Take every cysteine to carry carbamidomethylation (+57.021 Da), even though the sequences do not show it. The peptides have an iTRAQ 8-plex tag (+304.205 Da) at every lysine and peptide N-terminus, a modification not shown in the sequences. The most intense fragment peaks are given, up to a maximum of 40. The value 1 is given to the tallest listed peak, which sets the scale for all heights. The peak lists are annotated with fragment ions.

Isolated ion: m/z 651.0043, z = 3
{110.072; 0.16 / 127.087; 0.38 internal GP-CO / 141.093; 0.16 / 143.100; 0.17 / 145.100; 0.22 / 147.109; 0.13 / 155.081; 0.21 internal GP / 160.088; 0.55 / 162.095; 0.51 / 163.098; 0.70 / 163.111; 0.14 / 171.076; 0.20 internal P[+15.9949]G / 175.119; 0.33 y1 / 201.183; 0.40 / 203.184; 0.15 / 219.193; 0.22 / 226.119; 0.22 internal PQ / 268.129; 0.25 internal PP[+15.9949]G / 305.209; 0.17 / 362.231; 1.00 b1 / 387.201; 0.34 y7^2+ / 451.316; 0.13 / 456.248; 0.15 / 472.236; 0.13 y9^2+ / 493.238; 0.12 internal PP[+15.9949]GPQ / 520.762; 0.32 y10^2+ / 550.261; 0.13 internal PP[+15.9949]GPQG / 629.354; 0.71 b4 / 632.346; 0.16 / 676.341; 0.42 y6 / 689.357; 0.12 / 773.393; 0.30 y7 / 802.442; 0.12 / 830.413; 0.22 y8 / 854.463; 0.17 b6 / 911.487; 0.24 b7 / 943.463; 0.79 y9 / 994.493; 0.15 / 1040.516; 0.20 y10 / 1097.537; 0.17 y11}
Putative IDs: {"GPP[+15.9949]GPQGPP[+15.9949]GPP[+15.9949]GPSFR": "likely, 65%"}
Neutral mass: 1949.991 Da

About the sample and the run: Material from Homo sapiens was analysed. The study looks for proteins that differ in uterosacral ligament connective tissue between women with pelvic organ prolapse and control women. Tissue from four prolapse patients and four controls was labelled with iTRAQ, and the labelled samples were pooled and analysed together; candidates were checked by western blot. Digestion of the proteins employed trypsin. The mass spectrometer used for acquisition was Q Exactive.